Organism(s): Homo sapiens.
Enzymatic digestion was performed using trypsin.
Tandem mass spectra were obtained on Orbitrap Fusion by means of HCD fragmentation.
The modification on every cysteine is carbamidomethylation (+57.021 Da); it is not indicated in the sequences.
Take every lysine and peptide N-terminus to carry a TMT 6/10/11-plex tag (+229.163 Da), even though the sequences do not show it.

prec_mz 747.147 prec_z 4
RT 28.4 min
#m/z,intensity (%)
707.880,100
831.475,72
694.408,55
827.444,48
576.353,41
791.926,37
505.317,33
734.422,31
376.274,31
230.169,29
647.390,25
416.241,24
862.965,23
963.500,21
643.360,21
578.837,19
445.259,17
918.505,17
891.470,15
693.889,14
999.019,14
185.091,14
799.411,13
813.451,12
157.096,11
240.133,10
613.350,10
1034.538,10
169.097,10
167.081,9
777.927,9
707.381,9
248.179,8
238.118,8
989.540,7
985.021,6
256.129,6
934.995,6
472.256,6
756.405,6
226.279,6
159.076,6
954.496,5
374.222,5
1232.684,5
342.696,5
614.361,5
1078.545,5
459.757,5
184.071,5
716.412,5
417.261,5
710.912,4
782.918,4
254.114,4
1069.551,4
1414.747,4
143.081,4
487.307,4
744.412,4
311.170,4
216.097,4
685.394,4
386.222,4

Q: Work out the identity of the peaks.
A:
y1+: 376.274
y2+: 505.317
y3+: 576.353
y4+: 647.390
y5+: 734.422
y6+: 831.475
y6++: 416.241
y7+: 918.505
y7++: 459.757
y8+: 989.540
b2+: 374.222
b3+: 445.259
b5+: 613.350
b7+: 799.411
b8++: 578.837
b9++: 643.360
b10+: 1414.747
b10++: 707.880
b11++: 756.405
b12++: 791.926
b13++: 827.444
b14++: 862.965
b15++: 891.470
b16++: 934.995
b17++: 963.500
b18++: 999.019
b19++: 1034.538
y2-H2O+: 487.307
y5-H2O+: 716.412
b12-H2O++: 782.918
b17-H2O++: 954.496
a3+: 417.261
AA internal: 143.081
SP-CO internal: 157.096
SA internal: 159.076
SP-H2O internal: 167.081
AP internal: 169.097
SP internal: 185.091
AGS internal: 216.097
SAP-H2O internal: 238.118
APA internal: 240.133
SAP internal: 256.129
APAA internal: 311.170
intact tag: 230.169

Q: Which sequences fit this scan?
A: GSAPAADKEEPAAAGSGAASPSAAEK [99%]

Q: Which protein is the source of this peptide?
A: Myristoylated alanine-rich C-kinase substrate (MARCKS, P29966), residues 62 to 87.

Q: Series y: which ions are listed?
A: y1, y2, y3, y4, y5, y6, y7 and y8.